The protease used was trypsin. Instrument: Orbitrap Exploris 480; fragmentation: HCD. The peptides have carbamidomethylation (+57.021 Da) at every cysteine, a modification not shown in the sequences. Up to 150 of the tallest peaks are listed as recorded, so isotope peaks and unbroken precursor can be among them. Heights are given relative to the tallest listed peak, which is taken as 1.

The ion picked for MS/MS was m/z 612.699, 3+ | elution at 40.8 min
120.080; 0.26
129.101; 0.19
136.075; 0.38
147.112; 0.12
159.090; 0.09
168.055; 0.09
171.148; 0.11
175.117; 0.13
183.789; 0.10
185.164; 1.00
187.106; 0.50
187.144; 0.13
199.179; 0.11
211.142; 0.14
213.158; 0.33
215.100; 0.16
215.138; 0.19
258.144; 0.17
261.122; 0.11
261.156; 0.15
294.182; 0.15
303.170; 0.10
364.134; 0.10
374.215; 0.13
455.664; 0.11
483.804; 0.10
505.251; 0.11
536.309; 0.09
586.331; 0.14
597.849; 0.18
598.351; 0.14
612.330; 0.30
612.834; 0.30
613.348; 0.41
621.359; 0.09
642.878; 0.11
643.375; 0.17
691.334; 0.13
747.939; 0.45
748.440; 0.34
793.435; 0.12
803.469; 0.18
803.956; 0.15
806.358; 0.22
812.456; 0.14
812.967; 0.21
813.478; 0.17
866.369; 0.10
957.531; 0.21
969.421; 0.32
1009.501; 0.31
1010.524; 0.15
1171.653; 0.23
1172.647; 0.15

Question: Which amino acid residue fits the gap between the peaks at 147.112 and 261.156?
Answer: The gap equals 114.044 and corresponds to asparagine (N), which has a residue mass of 114.043.

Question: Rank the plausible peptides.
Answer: VIEPLITLGKEPTLANK
Reliability: very high

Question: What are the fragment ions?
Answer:
y1+: 147.112
y2+: 261.156
y6+: 643.375
y9+: 957.531
y11+: 1171.653
y11++: 586.331
y12++: 642.878
y14++: 747.939
y15++: 812.456
b2+: 213.158
y1-H2O+: 129.101
y15-H2O++: 803.469
y15-NH3++: 803.956
a2+: 185.164
y14++ M+1: 748.440
y11+ M+1: 1172.647

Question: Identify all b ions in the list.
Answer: b2.